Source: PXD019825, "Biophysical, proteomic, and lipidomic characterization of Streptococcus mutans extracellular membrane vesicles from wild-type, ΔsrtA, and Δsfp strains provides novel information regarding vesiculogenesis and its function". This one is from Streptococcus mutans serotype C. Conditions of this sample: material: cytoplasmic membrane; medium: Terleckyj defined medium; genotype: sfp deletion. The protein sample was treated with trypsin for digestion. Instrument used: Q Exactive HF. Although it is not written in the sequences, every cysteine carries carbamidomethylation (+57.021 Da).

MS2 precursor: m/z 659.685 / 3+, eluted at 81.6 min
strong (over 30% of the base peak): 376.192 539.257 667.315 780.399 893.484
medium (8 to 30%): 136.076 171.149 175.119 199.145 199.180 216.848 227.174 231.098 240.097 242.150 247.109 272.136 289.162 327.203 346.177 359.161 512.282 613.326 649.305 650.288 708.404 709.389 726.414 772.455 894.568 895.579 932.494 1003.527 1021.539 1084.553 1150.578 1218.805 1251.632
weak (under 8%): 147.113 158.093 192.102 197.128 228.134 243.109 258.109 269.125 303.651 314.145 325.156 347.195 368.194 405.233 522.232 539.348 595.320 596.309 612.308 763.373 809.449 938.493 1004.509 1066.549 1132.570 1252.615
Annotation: 175.119 is y1+ | 289.162 is y2+ | 376.192 is y3+ | 539.257 is y4+ | 667.315 is y5+ | 780.399 is y6+ | 893.484 is y7+ | 1021.539 is y8+ | 1150.578 is y9+ | 1251.632 is y10+ | 199.145 is b2+ | 327.203 is b3+ | 512.282 is b5+ | 613.326 is b6+ | 726.414 is b7+ | 1084.553 is b10+ | 158.093 is y1-NH3+ | 272.136 is y2-NH3+ | 522.232 is y4-NH3+ | 649.305 is y5-H2O+ | 650.288 is y5-NH3+ | 325.156 is y5-H2O++ | 763.373 is y6-NH3+ | 1003.527 is y8-H2O+ | 1004.509 is y8-NH3+ | 1132.570 is y9-H2O+ | 595.320 is b6-H2O+ | 596.309 is b6-NH3+ | 708.404 is b7-H2O+ | 709.389 is b7-NH3+ | 809.449 is b8-H2O+ | 938.493 is b9-H2O+ | 1066.549 is b10-H2O+ | 171.149 is a2+ | 199.180 is int. LL-CO | 227.174 is int. LL | 228.134 is int. VQ | 231.098 is int. TE | 240.097 is int. EQ-H2O | 242.150 is int. QL | 243.109 is int. QN | 258.109 is int. EQ | 314.145 is int. QNA | 136.076 is imm(Y)
Rank 1: VVQNATLTEQLLQYSNR
Confidence in the match: high, 99%
Other possibilities: nothing close
Monoisotopic mass: 1976.0327 Da | Matched intensity: 83% | Backbone bonds with an ion: 14 of 16 | Precursor neutral mass: 1976.033 Da